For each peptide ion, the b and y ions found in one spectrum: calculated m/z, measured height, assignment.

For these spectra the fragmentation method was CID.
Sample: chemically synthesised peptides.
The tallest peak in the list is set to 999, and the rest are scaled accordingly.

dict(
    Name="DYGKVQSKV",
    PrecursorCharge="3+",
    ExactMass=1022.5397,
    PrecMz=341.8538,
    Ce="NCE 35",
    mz=[279.098, 333.213, 373.232, 454.764, 461.272],
    rel_int=[130, 40, 999, 30, 20],
    ion=["b2", "y3", "y7++", "y8++", "y4"]
)

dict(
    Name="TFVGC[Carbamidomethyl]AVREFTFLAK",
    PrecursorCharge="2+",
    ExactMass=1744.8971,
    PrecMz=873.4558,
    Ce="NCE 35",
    mz=[249.123, 331.234, 348.192, 405.213, 428.234, 446.229, 478.302, 506.285, 510.750, 555.819, 565.244, 579.350, 584.284, 591.338, 634.808, 636.281, 671.353, 699.864, 708.342, 726.419, 735.349, 749.398, 764.884, 800.403, 822.932, 855.461, 891.451, 1011.562, 1020.493, 1110.631, 1167.562, 1181.668, 1268.609, 1341.698, 1398.720, 1415.678, 1497.788, 1528.762, 1599.799],
    rel_int=[57, 321, 57, 92, 23, 23, 310, 11, 69, 34, 23, 287, 103, 80, 230, 115, 103, 792, 276, 299, 149, 792, 103, 149, 184, 413, 287, 344, 517, 149, 609, 253, 562, 69, 287, 769, 92, 999, 827],
    ion=["b2", "y3", "b3", "b4", "y7++", "b8++", "y4", "y8++", "b9++", "y9++", "b5", "y5", "b10++", "y10++", "b11++", "b6", "y11++", "y12++", "b12++", "y6", "b7", "y13++", "b13++", "b14++", "y14++", "y7", "b8", "y8", "b9", "y9", "b10", "y10", "b11", "y11", "y12", "b12", "y13", "b13", "b14"]
)

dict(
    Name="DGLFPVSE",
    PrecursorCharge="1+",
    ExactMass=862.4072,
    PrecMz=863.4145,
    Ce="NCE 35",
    mz=[286.140, 431.214, 433.208, 530.261, 578.282, 629.329, 691.366, 716.361, 748.388],
    rel_int=[10, 999, 50, 30, 210, 260, 50, 320, 40],
    ion=["b3", "y4", "b4", "b5", "y5", "b6", "y6", "b7", "y7"]
)

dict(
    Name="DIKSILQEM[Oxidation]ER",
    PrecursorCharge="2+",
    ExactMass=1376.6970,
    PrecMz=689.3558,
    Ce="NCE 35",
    mz=[304.162, 357.213, 411.195, 444.245, 451.197, 511.253, 557.329, 575.300, 580.240, 631.842, 670.413, 708.298, 798.472, 821.382, 927.515, 934.466, 1021.498, 1149.593, 1203.593],
    rel_int=[10, 30, 20, 90, 70, 30, 90, 500, 140, 999, 80, 250, 30, 440, 30, 200, 569, 50, 30],
    ion=["y2", "b3", "y6++", "b4", "y3", "y8++", "b5", "y9++", "y4", "y10++", "b6", "y5", "b7", "y6", "b8", "y7", "y8", "y9", "b10"]
)

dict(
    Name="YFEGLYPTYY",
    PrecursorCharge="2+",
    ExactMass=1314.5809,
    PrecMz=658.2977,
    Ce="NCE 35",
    mz=[311.139, 345.145, 440.182, 446.192, 497.203, 543.245, 610.287, 706.308, 773.350, 876.414, 971.451, 1005.456, 1134.514],
    rel_int=[20, 40, 20, 10, 20, 639, 679, 999, 589, 10, 40, 40, 80],
    ion=["b2", "y2", "b3", "y3", "b4", "y4", "b5", "y5", "b6", "y7", "b8", "y8", "b9"]
)

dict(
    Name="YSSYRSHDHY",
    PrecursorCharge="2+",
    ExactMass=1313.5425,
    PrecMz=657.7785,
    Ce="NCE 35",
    mz=[251.103, 319.140, 434.167, 498.712, 532.731, 567.242, 571.226, 576.247, 744.331, 814.359, 881.390, 977.422, 996.417, 1064.454, 1133.476, 1151.486],
    rel_int=[10, 240, 70, 80, 110, 999, 20, 649, 30, 30, 160, 10, 589, 40, 20, 20],
    ion=["b2", "y2", "y3", "b8++", "y8++", "b9++", "y4", "y9++", "b6", "y6", "b7", "y7", "b8", "y8", "b9", "y9"]
)

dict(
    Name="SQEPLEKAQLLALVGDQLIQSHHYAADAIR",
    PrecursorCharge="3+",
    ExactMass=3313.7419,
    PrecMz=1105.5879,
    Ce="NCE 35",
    mz=[345.140, 359.240, 442.230, 474.267, 527.265, 545.304, 555.277, 570.781, 616.341, 634.810, 654.862, 684.320, 691.352, 711.404, 747.894, 760.938, 779.405, 789.448, 811.924, 812.415, 869.437, 883.452, 897.948, 910.991, 916.464, 947.482, 967.533, 1004.024, 1011.511, 1024.075, 1039.542, 1053.522, 1088.105, 1096.085, 1124.595, 1131.621, 1140.554, 1152.627, 1200.150, 1216.656, 1237.679, 1252.174, 1268.613, 1308.716, 1316.222, 1350.211, 1380.743, 1381.697, 1385.730, 1421.248, 1421.800, 1437.285, 1478.762, 1485.812, 1494.781, 1514.280, 1520.868, 1550.333, 1570.822, 1577.890, 1614.362, 1622.840, 1692.917, 1737.867, 1794.888],
    rel_int=[25, 200, 25, 75, 50, 75, 75, 25, 225, 50, 25, 150, 150, 50, 75, 50, 375, 50, 300, 50, 125, 150, 600, 50, 575, 350, 150, 450, 125, 100, 675, 325, 300, 175, 100, 50, 400, 350, 125, 350, 150, 999, 474, 150, 800, 125, 325, 375, 100, 125, 225, 150, 600, 650, 100, 50, 225, 150, 150, 50, 25, 100, 125, 25, 150],
    ion=["b3", "y3", "b8++", "y4", "y9++", "y5", "b5", "y10++", "y6", "y11++", "b12++", "b6", "y12++", "b13++", "y13++", "b14++", "y7", "b15++", "y14++", "b7", "y15++", "b8", "y16++", "b17++", "y8", "y17++", "b18++", "y18++", "b9", "b19++", "y19++", "y9", "b20++", "y20++", "b10", "b21++", "y10", "y21++", "b22++", "y22++", "b11", "y23++", "y11", "b12", "y24++", "b24++", "y25++", "y12", "b25++", "b26++", "b13", "y26++", "b27++", "y27++", "y13", "b28++", "b14", "y28++", "b29++", "b15", "y29++", "y14", "b16", "y15", "y16"]
)